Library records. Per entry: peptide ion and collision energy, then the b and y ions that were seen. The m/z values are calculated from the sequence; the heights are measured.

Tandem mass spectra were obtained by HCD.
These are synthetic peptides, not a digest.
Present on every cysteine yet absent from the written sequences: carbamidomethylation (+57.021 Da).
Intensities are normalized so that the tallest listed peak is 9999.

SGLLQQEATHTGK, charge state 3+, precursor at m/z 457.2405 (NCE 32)
145.061[3288] b2+
147.113[1184] y1+
204.134[2895] y2+
221.624[395] y4++
258.145[9999] b3+
272.148[395] y5++
305.182[5263] y3+
307.666[789] y6++
371.229[1316] b4+
372.188[395] y7++
436.217[921] y8++
442.241[3816] y4+
499.287[526] b5+
500.246[1842] y9++
533.270[395] b10++
543.289[3947] y5+
556.788[3420] y10++
613.330[789] y11++
614.326[5000] y6+
627.346[263] b6+
641.841[526] y12++
743.368[4604] y7+
871.427[4472] y8+
999.485[921] y9+
1112.569[132] y10+

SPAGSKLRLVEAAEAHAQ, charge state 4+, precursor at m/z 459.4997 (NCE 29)
147.076[1200] y1+
185.092[2400] b2+
218.114[1000] y2+
256.129[1200] b3+
278.130[200] y5++
313.151[500] b4+
313.648[1000] y6++
337.210[300] b10+++
349.167[200] y7++
355.172[2500] y3+
380.224[1100] b11+++
400.183[300] b5+
403.903[600] b12+++
426.210[5497] y4+
427.582[100] b13+++
455.777[700] b9++
479.272[100] y13+++
505.311[1700] b10++
508.283[100] y14+++
528.278[300] b6+
539.962[400] b16+++
550.969[1500] y16+++
555.252[7997] y5+
563.641[200] b17+++
569.833[7900] b11++
583.320[1899] y17+++
605.351[9999] b12++
626.289[3300] y6+
640.870[2099] b13++
641.362[1400] b7+
654.357[400] y12++
705.391[500] b14++
718.404[200] y13++
740.910[500] b15++
790.431[300] y15++
825.950[100] y16++

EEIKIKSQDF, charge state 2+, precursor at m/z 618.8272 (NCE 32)
166.086[3701] y1+
259.092[9999] b2+
281.113[2300] y2+
372.177[1500] b3+
409.172[500] y3+
414.745[200] b7++
433.243[1600] y7++
478.774[200] b8++
489.785[2600] y8++
496.204[1100] y4+
500.271[700] b4+
536.288[3999] b9++
554.306[900] y9++
613.356[2199] b5+
624.299[6699] y5+
737.383[7597] y6+
741.451[400] b6+
828.483[500] b7+
865.478[7900] y7+
956.541[400] b8+
978.562[3200] y8+
1071.568[500] b9+

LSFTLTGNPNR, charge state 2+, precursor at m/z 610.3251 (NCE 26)
201.123[1200] b2+
386.215[2199] y3+
449.239[1400] b4+
500.258[1200] y4+
510.267[1800] y9++
557.279[5000] y5+
562.324[800] b5+
658.327[9999] y6+
771.411[5297] y7+
872.458[5497] y8+
1019.527[2199] y9+
1106.559[1999] y10+

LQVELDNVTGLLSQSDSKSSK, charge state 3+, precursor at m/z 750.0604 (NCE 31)
147.113[1400] y1+
234.145[800] y2+
242.150[9999] b2+
321.177[1100] y3+
341.218[1400] b3+
470.261[700] b4+
533.772[300] y10++
536.304[1100] y5+
618.825[300] y12++
651.331[900] y6+
669.349[1100] y13++
738.363[1999] y7+
775.905[1300] y15++
833.418[1700] y16++
866.421[1000] y8+
889.960[2500] y17++
953.453[4499] y9+
954.481[5297] y18++
1004.016[5698] y19++
1066.537[2900] y10+
1069.552[400] b10+
1179.622[300] y11+
1236.643[1999] y12+
1337.691[3200] y13+

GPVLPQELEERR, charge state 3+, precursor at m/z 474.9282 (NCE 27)
155.081[1500] b2+
175.119[200] y1+
254.150[1500] b3+
367.234[300] b4+
480.249[200] y7++
528.775[9999] y8++
585.317[5000] y9++
634.852[4399] y10++

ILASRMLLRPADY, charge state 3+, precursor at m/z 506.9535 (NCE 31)
182.081[800] y1+
227.175[600] b2+
297.108[300] y2+
465.198[200] y4+
611.324[500] y10++
646.843[9999] y11++
669.390[600] b12++
703.385[5600] y12++
734.383[100] y6+